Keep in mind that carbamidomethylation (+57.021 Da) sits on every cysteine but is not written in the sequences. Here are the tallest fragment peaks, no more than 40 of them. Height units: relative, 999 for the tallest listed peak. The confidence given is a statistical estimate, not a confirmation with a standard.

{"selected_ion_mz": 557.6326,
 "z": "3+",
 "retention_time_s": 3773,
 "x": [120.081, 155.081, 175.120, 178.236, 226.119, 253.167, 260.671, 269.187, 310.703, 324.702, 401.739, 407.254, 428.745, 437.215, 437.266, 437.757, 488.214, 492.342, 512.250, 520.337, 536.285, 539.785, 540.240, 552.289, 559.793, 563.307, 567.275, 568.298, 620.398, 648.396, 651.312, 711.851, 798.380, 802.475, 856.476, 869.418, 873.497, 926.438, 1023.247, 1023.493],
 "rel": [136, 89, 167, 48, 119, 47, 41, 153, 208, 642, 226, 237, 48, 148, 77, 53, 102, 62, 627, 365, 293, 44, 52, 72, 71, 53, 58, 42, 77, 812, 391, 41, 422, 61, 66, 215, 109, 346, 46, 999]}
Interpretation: IRHIQPGAFDVFDR - secure, 99%
Mods: none
Chemical formula: C76H115N23O20
Mass error: +4.2 ppm
Observed mass: 1669.876 Da
Stretches of unproven order: I1-H3, F12-D13
Identified fragments:
| m/z | ion |
|---|---|
| 1023.493 | y9+ |
| 648.396 | b5+ |
| 324.702 | b5++ |
| 512.250 | y9++ |
| 798.380 | y6+ |
| 651.312 | y5+ |
| 520.337 | b4+ |
| 926.438 | y8+ |
| 536.285 | y4+ |
| 407.254 | b3+ |
| 401.739 | b7++ |
| 869.418 | y7+ |
| 175.120 | y1+ |
| 437.215 | y3+ |
| 120.081 | imm. F |
| 226.119 | internal QP |
| 488.214 | internal PGAFD |
| 155.081 | internal PG |
| 620.398 | a5+ |
| 559.793 | b10-NH3++ |
| 856.476 | b8-NH3+ |
| 492.342 | a4+ |
| 802.475 | b7+ |
| 567.275 | y10-H2O++ |
| 428.745 | b8-NH3++ |
| 253.167 | b2-NH3+ |
| 260.671 | b4++ |

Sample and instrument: Protein cleavage by trypsin. Acquisition details: instrument Orbitrap Fusion Lumos, fragmentation HCD.